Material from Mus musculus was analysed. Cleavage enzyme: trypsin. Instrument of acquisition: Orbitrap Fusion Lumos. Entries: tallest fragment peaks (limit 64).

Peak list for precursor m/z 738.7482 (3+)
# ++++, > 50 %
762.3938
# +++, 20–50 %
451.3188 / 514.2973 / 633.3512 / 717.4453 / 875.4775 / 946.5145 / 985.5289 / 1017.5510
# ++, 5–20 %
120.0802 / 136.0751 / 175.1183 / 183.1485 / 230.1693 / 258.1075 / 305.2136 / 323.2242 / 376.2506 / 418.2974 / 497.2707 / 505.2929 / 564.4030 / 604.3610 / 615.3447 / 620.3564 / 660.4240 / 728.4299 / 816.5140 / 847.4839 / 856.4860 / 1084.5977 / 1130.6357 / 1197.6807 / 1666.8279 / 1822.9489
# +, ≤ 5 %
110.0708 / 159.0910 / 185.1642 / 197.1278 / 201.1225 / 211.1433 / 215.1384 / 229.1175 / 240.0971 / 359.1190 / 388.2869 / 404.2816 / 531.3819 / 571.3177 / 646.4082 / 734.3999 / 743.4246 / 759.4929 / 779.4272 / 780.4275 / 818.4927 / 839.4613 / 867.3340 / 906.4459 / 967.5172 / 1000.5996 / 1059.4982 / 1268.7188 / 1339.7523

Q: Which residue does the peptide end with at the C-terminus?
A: Arginine, R.

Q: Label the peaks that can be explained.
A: 175.1183 -> y1 +R; 514.2973 -> y4 +PIE; 615.3447 -> y5 +T; 728.4299 -> y6 +L; 856.4860 -> y7 +Q; 985.5289 -> y8 +E; 1084.5977 -> y9 +V; 1197.6807 -> y10 +L; 1268.7188 -> y11 +A; 1339.7523 -> y12 +A; 376.2506 -> b1 +(+304.21)-A; 505.2929 -> b2 +E; 633.3512 -> b3 +Q; 762.3938 -> b4 +E; 875.4775 -> b5 +I; 946.5145 -> b6 +A; 1017.5510 -> b7 +A; 1130.6357 -> b8 +L; 497.2707 -> y4-NH3; 839.4613 -> y7-NH3; 967.5172 -> y8-H2O; 734.3999 -> a4; 847.4839 -> a5; 183.1485 -> int. PI-CO; 197.1278 -> int. LT-H2O; 201.1225 -> int. VE-CO; 211.1433 -> int. PI; 215.1384 -> int. LT; 229.1175 -> int. VE; 240.0971 -> int. EQ-H2O; 258.1075 -> int. EQ; 305.2136 -> whole tag

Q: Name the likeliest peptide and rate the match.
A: (+304.21)-AEQEIAALVEQLTPIER
Reliability: 99%